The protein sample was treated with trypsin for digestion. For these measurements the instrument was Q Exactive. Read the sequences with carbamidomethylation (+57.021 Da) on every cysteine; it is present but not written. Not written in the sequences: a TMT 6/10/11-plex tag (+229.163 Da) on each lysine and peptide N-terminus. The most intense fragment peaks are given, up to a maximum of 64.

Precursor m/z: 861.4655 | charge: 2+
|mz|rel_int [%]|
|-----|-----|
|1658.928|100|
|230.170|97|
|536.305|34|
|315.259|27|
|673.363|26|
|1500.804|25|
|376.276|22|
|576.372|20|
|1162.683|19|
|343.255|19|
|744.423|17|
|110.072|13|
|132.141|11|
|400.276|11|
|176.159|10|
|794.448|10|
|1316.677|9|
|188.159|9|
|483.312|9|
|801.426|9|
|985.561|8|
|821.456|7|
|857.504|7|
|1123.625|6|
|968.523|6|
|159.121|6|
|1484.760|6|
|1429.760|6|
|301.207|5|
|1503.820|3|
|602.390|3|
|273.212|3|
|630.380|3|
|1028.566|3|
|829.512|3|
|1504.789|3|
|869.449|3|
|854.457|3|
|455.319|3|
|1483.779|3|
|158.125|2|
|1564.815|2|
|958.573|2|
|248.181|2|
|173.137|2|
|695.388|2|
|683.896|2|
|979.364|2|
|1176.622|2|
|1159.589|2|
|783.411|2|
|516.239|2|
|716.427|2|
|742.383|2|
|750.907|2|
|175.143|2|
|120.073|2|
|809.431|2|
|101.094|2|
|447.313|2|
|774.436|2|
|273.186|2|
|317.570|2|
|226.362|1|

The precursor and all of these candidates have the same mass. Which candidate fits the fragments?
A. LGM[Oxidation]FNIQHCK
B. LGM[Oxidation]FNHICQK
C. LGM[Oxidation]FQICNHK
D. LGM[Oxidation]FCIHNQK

A. b and y ions that find a matching peak: 7 for A, 4 for B, 4 for C and 4 for D.

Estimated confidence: 0.99
Identified fragments:
m/z 376.276: y1+
m/z 536.305: y2+
m/z 673.363: y3+
m/z 801.426: y4+
m/z 1028.566: y6+
m/z 343.255: b1+
m/z 400.276: b2+
m/z 783.411: y4-H2O+
m/z 483.312: b3-CH4SO+
m/z 630.380: b4-CH4SO+
m/z 744.423: b5-CH4SO+
m/z 857.504: b6-CH4SO+
m/z 985.561: b7-CH4SO+
m/z 315.259: a1+
m/z 110.072: imm H
m/z 230.170: whole tag